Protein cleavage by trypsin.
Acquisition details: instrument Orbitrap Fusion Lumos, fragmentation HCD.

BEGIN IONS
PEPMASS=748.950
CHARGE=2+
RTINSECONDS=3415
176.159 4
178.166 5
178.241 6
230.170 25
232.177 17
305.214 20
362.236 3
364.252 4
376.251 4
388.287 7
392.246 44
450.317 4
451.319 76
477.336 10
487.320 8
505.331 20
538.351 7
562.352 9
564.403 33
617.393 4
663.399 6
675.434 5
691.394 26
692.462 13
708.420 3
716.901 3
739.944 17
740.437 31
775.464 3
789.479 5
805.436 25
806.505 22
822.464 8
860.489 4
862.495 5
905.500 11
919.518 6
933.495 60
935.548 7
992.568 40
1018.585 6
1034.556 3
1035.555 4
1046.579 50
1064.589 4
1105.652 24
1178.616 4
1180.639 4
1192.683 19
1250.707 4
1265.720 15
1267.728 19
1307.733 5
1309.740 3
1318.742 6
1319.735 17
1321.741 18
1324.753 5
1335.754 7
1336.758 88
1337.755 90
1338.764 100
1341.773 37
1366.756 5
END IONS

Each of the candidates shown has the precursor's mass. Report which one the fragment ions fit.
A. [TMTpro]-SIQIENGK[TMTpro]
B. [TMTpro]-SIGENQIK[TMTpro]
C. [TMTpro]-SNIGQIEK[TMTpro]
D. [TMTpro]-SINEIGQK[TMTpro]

The answer is [TMTpro]-SIGENQIK[TMTpro], option B.

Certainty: confident
Peak labels: 305.214 tag ion, 364.252 a1, 392.246 b1, 451.319 y1, 477.336 a2, 487.320 b2-H2O, 505.331 b2, 562.352 b3, 564.403 y2, 663.399 a4, 675.434 y3-NH3, 691.394 b4, 692.462 y3, 739.944 parent-H2O^2, 740.437 parent-NH3^2, 789.479 y4-NH3, 805.436 b5, 806.505 y4, 905.500 a6, 933.495 b6, 935.548 y5, 992.568 y6, 1018.585 a7, 1046.579 b7, 1105.652 y7